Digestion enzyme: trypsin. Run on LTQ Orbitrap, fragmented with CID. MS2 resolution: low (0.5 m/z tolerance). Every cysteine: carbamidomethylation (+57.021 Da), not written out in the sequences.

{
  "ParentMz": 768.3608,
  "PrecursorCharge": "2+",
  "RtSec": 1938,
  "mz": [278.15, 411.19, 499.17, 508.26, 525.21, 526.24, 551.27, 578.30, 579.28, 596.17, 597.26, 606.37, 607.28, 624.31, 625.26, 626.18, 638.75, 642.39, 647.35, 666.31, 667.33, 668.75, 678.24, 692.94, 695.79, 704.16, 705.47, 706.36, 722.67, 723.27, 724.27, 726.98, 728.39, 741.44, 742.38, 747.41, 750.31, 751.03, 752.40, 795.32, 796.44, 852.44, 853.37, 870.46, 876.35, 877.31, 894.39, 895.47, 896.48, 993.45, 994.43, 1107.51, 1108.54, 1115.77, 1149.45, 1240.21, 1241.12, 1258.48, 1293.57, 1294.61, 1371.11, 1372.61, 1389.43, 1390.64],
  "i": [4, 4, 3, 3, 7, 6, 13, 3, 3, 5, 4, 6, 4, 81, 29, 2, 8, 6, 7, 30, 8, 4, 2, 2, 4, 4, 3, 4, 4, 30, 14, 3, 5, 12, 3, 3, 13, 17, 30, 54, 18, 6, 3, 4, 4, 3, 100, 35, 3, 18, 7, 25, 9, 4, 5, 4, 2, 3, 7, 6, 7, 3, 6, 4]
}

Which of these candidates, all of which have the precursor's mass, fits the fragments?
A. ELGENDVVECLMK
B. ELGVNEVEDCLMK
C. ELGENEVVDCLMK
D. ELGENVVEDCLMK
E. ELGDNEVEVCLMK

Option D: ELGENVVEDCLMK. In terms of matched b and y ions, the counts are 9 for A, 13 for B, 11 for C, 15 for D and 7 for E.

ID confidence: near certain, 99%
Annotated peaks: 894.39 = y7 | 624.31 = b6-H2O | 795.32 = y6 | 895.47 = y7+i | 666.31 = y5 | 723.27 = b7-H2O | 1107.51 = y9 | 993.45 = y8 | 796.44 = y6+i | 724.27 = b7-H2O+i | 551.27 = y4 | 741.44 = b7 | 1108.54 = y9+i | 638.75 = y11-H2O^2 or y11-NH3^2 | 667.33 = y5+i | 994.43 = y8+i | 1293.57 = y11 | 525.21 = b5-H2O | 647.35 = y11^2 | 642.39 = b6 | 1294.61 = y11+i | 852.44 = b8-H2O | 876.35 = y7-H2O | 870.46 = b8 | 278.15 = y2 | 411.19 = b4-H2O | 742.38 = b7+i | 1258.48 = b11 | 1372.61 = b12-NH3